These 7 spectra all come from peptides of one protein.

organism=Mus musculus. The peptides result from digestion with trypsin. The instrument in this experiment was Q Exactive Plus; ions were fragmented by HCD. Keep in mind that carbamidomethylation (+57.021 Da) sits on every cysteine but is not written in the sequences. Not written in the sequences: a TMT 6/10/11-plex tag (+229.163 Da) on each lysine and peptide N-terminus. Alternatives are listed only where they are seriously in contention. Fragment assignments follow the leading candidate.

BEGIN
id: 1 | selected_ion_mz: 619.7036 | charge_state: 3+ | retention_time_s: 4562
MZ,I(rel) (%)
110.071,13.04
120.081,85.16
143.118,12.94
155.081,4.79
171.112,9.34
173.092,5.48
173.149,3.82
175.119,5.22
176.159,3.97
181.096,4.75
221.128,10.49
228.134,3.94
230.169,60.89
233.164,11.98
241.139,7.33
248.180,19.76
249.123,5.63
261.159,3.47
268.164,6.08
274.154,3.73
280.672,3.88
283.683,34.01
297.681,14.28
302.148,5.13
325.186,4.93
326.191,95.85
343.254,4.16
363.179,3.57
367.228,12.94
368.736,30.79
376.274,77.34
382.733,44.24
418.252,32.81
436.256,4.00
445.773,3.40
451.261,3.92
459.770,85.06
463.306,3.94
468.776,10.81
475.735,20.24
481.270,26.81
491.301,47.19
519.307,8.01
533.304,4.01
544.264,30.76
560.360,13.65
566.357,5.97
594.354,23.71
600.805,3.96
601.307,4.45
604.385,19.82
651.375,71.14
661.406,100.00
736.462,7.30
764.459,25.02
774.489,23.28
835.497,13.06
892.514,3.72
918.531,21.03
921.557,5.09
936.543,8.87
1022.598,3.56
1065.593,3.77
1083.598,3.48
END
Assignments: 376.274: y1 | 491.301: y2 | 604.385: y3 | 661.406: y4 | 774.489: y5 | 921.557: y6 | 1022.598: y7 | 367.228: b1 | 481.270: b2 | 241.139: b2²⁺ | 594.354: b3 | 297.681: b3²⁺ | 651.375: b4 | 326.191: b4²⁺ | 764.459: b5 | 382.733: b5²⁺ | 835.497: b6 | 418.252: b6²⁺ | 936.543: b7 | 468.776: b7²⁺ | 918.531: b7-H2O | 459.770: b7-H2O²⁺ | 1065.593: b8-H2O | 533.304: b8-H2O²⁺ | 566.357: a3 | 736.462: a5 | 143.118: internal-IG-CO | 155.081: internal-AT-H2O | 171.112: internal-IG | 173.092: internal-AT | 221.128: internal-TF-CO | 228.134: internal-NI | 233.164: internal-FI-CO | 249.123: internal-TF | 261.159: internal-FI | 110.071: immonium H | 120.081: immonium F | 230.169: tag ion
Peptide: HNIGIATFIGLDK
Chance of being right: 99%

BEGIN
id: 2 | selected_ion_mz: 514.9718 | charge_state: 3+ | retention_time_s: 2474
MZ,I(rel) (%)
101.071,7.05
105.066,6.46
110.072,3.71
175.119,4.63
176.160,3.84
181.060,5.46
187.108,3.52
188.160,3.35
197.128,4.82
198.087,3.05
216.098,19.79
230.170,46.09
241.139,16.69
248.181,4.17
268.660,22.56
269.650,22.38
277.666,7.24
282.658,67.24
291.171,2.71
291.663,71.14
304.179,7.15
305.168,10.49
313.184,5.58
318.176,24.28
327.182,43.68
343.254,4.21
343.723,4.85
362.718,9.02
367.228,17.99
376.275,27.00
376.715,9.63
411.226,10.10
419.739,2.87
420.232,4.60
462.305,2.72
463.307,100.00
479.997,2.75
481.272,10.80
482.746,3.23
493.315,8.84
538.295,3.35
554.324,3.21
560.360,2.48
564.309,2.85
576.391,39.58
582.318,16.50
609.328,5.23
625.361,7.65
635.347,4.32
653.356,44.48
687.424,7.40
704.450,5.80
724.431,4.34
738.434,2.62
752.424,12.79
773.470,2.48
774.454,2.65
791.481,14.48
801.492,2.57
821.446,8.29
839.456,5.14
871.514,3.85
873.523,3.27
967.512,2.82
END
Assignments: 376.275: y1 | 463.307: y2 | 576.391: y3 | 704.450: y4 | 791.481: y5 | 367.228: b1 | 481.272: b2 | 241.139: b2²⁺ | 582.318: b3 | 291.663: b3²⁺ | 653.356: b4 | 327.182: b4²⁺ | 752.424: b5 | 376.715: b5²⁺ | 839.456: b6 | 420.232: b6²⁺ | 967.512: b7 | 687.424: y4-NH3 | 343.723: y4-H2O²⁺ | 773.470: y5-H2O | 774.454: y5-NH3 | 873.523: y6-NH3 | 564.309: b3-H2O | 282.658: b3-H2O²⁺ | 635.347: b4-H2O | 318.176: b4-H2O²⁺ | 821.446: b6-H2O | 411.226: b6-H2O²⁺ | 554.324: a3 | 625.361: a4 | 724.431: a5 | 187.108: internal-VS | 198.087: internal-NT-H2O | 216.098: internal-NT | 101.071: immonium Q | 110.072: immonium H | 230.170: tag ion
Peptide: HNTAVSQLSK
Chance of being right: 99%

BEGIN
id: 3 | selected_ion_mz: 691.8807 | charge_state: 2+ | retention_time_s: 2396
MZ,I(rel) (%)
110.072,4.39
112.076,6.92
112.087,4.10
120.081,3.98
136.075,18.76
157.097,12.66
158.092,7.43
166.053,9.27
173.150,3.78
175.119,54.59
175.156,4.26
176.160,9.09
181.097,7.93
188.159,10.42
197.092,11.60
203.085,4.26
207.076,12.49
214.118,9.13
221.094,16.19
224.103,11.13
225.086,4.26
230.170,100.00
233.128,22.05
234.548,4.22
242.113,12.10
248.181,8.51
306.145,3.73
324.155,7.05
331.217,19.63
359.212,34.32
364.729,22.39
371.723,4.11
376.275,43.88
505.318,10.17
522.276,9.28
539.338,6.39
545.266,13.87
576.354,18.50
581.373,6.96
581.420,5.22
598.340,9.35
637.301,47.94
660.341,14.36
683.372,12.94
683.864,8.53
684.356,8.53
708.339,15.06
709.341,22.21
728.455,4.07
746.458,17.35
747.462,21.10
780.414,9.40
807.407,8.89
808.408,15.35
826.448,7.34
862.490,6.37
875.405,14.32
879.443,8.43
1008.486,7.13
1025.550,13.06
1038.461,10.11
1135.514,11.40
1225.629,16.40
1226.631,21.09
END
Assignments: 376.275: y1 | 505.318: y2 | 576.354: y3 | 746.458: y5 | 359.212: b1 | 522.276: b2 | 637.301: b3 | 708.339: b4 | 807.407: b5 | 728.455: y5-H2O | 364.729: y5-H2O²⁺ | 331.217: a1 | 683.372: precursor-NH3²⁺ | 136.075: immonium Y | 230.170: tag ion
Peptide: EYDAVAEK
Chance of being right: 99%

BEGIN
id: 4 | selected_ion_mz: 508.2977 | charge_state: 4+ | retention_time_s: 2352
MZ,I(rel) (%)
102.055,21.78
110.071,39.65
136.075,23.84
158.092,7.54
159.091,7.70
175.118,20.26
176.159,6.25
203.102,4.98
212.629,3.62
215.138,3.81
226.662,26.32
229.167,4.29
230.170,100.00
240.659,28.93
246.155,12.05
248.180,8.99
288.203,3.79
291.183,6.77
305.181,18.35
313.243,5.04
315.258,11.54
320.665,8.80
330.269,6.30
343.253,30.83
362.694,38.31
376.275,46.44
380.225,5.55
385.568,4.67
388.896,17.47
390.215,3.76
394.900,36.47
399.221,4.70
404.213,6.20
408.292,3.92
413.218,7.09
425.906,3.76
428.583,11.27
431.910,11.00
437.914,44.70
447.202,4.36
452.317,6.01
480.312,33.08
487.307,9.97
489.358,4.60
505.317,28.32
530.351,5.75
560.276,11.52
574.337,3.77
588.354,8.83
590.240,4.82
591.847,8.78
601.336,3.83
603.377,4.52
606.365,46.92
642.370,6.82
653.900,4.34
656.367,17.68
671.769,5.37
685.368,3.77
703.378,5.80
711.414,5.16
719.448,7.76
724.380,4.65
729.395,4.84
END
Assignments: 376.275: y1 | 505.317: y2 | 606.365: y3 | 719.448: y4 | 603.377: y6²⁺ | 653.900: y7²⁺ | 711.414: y8²⁺ | 343.253: b1 | 480.312: b2 | 240.659: b2²⁺ | 305.181: b3²⁺ | 724.380: b4 | 362.694: b4²⁺ | 413.218: b5²⁺ | 591.847: b6²⁺ | 394.900: b6³⁺ | 656.367: b7²⁺ | 437.914: b7³⁺ | 487.307: y2-H2O | 588.354: y3-H2O | 404.213: b5-H2O²⁺ | 315.258: a1 | 452.317: a2 | 215.138: internal-IT | 574.337: internal-DTK | 703.378: internal-EDTK | 102.055: immonium E | 110.071: immonium H | 230.170: tag ion
Peptide: IHEDTKEITEK
Chance of being right: 99%

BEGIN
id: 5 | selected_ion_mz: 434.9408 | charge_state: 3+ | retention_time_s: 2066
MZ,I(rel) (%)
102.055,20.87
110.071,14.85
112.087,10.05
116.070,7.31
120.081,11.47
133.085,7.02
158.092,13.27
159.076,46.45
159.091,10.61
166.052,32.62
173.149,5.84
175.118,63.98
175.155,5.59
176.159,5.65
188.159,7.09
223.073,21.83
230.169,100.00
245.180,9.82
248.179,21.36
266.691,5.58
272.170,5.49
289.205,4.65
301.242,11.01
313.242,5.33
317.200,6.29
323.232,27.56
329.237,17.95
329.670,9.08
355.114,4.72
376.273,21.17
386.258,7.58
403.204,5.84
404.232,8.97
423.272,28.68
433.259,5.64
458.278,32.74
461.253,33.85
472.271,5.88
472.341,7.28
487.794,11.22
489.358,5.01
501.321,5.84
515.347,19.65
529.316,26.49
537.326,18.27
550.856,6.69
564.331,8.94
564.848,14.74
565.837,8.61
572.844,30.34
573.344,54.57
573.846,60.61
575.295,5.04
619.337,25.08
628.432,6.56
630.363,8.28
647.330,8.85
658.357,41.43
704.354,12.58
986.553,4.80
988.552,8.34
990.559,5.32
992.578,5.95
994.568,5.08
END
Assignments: 175.118: y1 | 266.691: y2²⁺ | 323.232: y3²⁺ | 423.272: y5²⁺ | 487.794: y6²⁺ | 329.237: b1 | 458.278: b2 | 529.316: b3 | 658.357: b4 | 564.848: b6²⁺ | 158.092: y1-NH3 | 515.347: y2-NH3 | 628.432: y3-NH3 | 301.242: a1 | 501.321: a3 | 630.363: a4 | 102.055: immonium E | 112.087: immonium R-NH3 | 230.169: tag ion
Peptide: VEAEIKR
Chance of being right: 99%

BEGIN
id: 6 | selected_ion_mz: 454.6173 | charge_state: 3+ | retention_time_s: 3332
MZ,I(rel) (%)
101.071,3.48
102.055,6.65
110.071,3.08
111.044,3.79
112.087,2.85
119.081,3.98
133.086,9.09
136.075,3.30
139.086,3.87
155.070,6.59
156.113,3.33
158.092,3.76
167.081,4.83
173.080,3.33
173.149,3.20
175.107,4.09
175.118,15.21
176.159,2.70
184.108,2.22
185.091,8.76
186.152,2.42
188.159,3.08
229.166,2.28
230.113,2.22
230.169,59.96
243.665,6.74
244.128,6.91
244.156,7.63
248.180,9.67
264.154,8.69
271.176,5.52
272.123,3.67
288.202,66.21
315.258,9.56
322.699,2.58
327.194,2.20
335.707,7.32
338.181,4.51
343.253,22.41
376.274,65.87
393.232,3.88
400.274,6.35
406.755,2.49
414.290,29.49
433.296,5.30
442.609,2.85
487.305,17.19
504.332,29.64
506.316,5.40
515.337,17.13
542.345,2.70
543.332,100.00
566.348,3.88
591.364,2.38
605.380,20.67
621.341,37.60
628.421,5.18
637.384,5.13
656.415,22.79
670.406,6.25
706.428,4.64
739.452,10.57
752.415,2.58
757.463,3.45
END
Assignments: 376.274: y1 | 504.332: y2 | 605.380: y3 | 706.428: y4 | 343.253: b1 | 414.290: b2 | 543.332: b3 | 656.415: b4 | 757.463: b5 | 487.305: y2-NH3 | 244.156: y2-NH3²⁺ | 739.452: b5-H2O | 315.258: a1 | 515.337: a3 | 628.421: a4 | 230.113: internal-TQ | 101.071: immonium Q | 102.055: immonium E | 230.169: tag ion
Peptide: IAEITTQK
Chance of being right: 99%

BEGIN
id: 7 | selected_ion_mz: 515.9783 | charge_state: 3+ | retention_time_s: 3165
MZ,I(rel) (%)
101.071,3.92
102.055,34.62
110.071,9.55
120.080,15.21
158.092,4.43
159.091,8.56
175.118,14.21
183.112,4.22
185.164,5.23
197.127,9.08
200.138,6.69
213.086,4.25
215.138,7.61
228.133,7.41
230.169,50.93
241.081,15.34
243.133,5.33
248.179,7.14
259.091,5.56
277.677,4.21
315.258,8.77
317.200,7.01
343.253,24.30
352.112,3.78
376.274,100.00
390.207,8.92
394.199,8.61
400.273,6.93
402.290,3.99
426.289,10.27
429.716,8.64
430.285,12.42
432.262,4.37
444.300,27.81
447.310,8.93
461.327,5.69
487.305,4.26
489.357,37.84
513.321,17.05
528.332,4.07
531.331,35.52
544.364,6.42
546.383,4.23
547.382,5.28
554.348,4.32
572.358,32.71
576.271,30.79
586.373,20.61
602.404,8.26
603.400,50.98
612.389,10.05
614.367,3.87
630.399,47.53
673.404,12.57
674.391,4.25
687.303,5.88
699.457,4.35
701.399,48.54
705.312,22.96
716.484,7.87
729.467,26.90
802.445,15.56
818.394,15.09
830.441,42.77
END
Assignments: 376.274: y1 | 489.357: y2 | 603.400: y3 | 716.484: y4 | 343.253: b1 | 444.300: b2 | 572.358: b3 | 701.399: b4 | 830.441: b5 | 586.373: y3-NH3 | 699.457: y4-NH3 | 426.289: b2-H2O | 554.348: b3-H2O | 315.258: a1 | 544.364: a3 | 673.404: a4 | 802.445: a5 | 200.138: internal-IN-CO | 215.138: internal-EI-CO | 228.133: internal-IN | 241.081: internal-EE-H2O | 243.133: internal-EI | 259.091: internal-EE | 101.071: immonium Q | 102.055: immonium E | 230.169: tag ion
Peptide: LTQEEINLK
Chance of being right: 99%

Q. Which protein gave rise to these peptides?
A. Structural maintenance of chromosomes protein 4 (Smc4, Q8CG47).

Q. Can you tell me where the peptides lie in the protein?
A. IAEITTQK (332-339), IHEDTKEITEK (342-352), HNTAVSQLSK (511-520), LTQEEINLK (563-571), HNIGIATFIGLDK (659-671), EYDAVAEK (867-874), VEAEIKR (878-884).

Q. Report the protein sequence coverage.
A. Coverage = 66/1286 residues = 5%.